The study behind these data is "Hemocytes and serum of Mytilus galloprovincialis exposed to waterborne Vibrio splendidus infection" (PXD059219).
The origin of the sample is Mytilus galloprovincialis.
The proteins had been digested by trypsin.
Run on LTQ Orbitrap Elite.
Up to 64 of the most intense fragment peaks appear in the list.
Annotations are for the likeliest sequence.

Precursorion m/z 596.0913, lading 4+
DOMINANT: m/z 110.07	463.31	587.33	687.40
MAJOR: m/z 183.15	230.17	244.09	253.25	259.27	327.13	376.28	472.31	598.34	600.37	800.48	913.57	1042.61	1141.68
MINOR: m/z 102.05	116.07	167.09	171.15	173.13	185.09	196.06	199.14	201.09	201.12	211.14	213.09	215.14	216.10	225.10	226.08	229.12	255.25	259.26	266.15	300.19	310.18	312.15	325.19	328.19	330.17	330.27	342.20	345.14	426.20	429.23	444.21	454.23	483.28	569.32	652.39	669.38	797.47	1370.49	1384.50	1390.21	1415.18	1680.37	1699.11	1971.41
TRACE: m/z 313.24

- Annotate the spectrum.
  y(1) 376.28
y(2) 463.31
y(3) 600.37
y(4) 687.40
y(5) 800.48
y(6) 913.57
y(7) 1042.61
y(8) 1141.68
b(2) 472.31
b(3) 587.33
b(5) 797.47
y(4)-H2O 669.38
b(3)-H2O 569.32
int VV-CO 171.15
int TV-CO 173.13
int PI-CO 183.15
int DP-CO 185.09
int VV 199.14
int TV 201.12
int PI 211.14
int DP 213.09
int NE-CO 216.10
int SH 225.10
int NE-H2O 226.08
int VE 229.12
int NE 244.09
int TVV 300.19
int VVE-H2O 310.18
int ETV-H2O 312.15
int PIN 325.19
int NET-H2O 327.13
int VVE 328.19
int ETV 330.17
int VEL 342.20
int NET 345.14
int ETVV 429.23
int NETV 444.21
int PINE 454.23
Imm-E 102.05
Imm-H 110.07
tag ion 230.17

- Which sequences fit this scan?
  NK[TMT6plex]DPINETVVELLSHSK[TMT6plex]
Confidence: 99%
Runners-up: none close

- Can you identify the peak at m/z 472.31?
  Ion: b(2). m/z: 472.31. Corresponds to the first 2 residues (NK), charge 1+.